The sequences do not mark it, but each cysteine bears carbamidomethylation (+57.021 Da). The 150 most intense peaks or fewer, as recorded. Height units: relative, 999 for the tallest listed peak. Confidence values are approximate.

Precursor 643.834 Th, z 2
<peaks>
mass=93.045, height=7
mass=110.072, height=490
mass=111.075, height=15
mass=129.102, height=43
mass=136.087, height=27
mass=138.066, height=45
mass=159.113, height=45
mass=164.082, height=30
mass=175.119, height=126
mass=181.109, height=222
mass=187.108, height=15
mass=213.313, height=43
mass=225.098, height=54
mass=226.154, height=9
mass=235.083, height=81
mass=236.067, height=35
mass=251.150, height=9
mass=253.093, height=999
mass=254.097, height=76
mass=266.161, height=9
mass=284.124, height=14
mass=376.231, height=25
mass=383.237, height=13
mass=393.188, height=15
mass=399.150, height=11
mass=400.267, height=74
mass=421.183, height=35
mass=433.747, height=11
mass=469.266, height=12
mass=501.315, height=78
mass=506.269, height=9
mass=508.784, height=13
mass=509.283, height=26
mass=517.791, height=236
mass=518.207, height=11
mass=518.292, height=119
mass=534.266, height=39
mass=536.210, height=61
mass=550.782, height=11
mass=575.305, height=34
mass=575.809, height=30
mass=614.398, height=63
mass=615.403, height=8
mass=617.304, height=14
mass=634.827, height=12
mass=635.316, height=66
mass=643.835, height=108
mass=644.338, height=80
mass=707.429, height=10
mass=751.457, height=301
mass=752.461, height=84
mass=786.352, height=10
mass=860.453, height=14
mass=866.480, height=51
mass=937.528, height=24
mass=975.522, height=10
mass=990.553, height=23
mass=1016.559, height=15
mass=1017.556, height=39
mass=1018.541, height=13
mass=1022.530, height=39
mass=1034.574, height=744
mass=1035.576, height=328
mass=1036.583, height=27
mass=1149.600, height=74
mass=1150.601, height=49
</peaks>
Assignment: HDPADHLTPKR
Match probability: 99%
Matched intensity: 87%
Backbone bonds with an ion: 9 of 10
Precursor neutral mass: 1285.653 Da
Annotated peaks: 175.119 = y1, 400.267 = y3, 501.315 = y4, 614.398 = y5, 751.457 = y6, 376.231 = y6 2+, 866.480 = y7, 433.747 = y7 2+, 937.528 = y8, 469.266 = y8 2+, 1034.574 = y9, 517.791 = y9 2+, 1149.600 = y10, 575.305 = y10 2+, 253.093 = b2, 421.183 = b4, 536.210 = b5, 786.352 = b7, 383.237 = y3-NH3, 1016.559 = y9-H2O, 1017.556 = y9-NH3, 508.784 = y9-H2O 2+, 235.083 = b2-H2O, 225.098 = a2, 393.188 = a4, 634.827 = precursor-H2O 2+, 635.316 = precursor-NH3 2+, 643.835 = precursor 2+, 226.154 = internal-PK, 251.150 = internal-HL, 284.124 = internal-DPA, 399.150 = internal-DPAD, 534.266 = internal-PADHL, 110.072 = imm. H, 111.075 = imm. H M+1, 254.097 = b2 M+1, 518.292 = y9 2+ M+1, 575.809 = y10 2+ M+1, 615.403 = y5 M+1, 644.338 = precursor 2+ M+1, 752.461 = y6 M+1, 1035.576 = y9 M+1, 1036.583 = y9 M+2, 1150.601 = y10 M+1

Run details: The sample was taken from Dreissena polymorpha. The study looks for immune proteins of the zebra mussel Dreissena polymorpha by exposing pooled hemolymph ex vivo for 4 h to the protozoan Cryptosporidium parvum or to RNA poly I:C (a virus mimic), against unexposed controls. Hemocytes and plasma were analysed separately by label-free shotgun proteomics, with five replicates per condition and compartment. Cleavage enzyme: trypsin. Source instrument: Q Exactive HF.